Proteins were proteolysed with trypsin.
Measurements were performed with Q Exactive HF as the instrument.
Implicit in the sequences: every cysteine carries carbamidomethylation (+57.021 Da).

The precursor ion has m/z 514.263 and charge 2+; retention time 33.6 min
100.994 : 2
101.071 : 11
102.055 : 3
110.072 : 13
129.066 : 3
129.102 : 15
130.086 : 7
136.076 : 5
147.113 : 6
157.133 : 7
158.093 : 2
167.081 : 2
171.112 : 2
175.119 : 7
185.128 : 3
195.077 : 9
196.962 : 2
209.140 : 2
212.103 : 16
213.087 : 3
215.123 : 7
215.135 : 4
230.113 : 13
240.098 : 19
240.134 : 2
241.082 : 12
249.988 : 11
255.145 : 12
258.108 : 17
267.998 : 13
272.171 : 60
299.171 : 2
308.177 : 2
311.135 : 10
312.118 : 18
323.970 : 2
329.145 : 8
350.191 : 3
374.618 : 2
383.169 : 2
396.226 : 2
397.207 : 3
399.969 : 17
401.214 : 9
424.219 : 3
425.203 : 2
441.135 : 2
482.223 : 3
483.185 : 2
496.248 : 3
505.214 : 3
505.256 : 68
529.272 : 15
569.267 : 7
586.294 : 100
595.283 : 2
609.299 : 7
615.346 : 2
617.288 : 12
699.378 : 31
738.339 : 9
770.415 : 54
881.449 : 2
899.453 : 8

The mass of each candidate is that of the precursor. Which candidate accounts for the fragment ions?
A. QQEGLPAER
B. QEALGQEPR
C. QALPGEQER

Option B: QEALGQEPR.

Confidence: very high, 99%
Ions assigned: 101.071 = a1+, 102.055 = immonium E, 157.133 = AL-CO internal, 158.093 = y1-NH3+, 171.112 = LG internal, 175.119 = y1+, 185.128 = AL internal, 230.113 = a2+, 240.098 = b2-H2O+, 241.082 = b2-NH3+, 255.145 = y2-NH3+, 258.108 = b2+, 272.171 = y2+, 299.171 = LGQ internal, 311.135 = b3-H2O+, 312.118 = b3-NH3+, 329.145 = b3+, 350.191 = y6++, 401.214 = y3+, 424.219 = b4-H2O+, 425.203 = b4-NH3+, 482.223 = b5-NH3+, 505.256 = parent-H2O++, 529.272 = y4+, 569.267 = y5-NH3+, 586.294 = y5+, 609.299 = b6-H2O+, 699.378 = y6+, 738.339 = b7-H2O+, 770.415 = y7+, 881.449 = y8-H2O+, 899.453 = y8+